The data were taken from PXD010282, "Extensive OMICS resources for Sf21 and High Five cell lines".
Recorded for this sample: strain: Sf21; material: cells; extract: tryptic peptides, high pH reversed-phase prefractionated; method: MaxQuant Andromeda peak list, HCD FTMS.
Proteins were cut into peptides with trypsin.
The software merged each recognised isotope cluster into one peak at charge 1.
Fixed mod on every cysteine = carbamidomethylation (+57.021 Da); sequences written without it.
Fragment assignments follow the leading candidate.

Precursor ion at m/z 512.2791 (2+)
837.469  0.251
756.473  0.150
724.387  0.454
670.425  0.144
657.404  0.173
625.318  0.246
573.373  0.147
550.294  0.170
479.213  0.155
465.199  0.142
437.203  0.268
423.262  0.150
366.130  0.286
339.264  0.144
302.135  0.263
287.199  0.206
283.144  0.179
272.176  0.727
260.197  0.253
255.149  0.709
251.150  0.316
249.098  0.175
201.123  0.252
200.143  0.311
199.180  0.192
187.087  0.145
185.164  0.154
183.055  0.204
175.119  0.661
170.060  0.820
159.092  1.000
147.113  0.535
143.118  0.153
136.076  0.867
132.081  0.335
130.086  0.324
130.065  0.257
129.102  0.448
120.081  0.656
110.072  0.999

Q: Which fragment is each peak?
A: 129.10 is y1-H2O; 130.09 is y1-NH3; 136.08 is Y immonium; 147.11 is y1; 159.09 is W immonium; 260.20 is y2; 272.18 is a2; 302.14 is internal-VSD; 366.13 is internal-SDY; 423.26 is y3; 465.20 is internal-VSDY; 479.21 is internal-SDYI; 625.32 is y5; 724.39 is y6; 837.47 is y7

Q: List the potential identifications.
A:
#1 WLVSDYIK 99%

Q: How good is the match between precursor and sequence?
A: Since the calculated m/z is 512.2791, the error works out to 0.0 ppm.

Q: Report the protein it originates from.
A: SFRICE_006707 (SFRICE_006707, A0A2H1VQI7, Spodoptera frugiperda), residues 113 to 120; it is shared, with other genes numbering 2.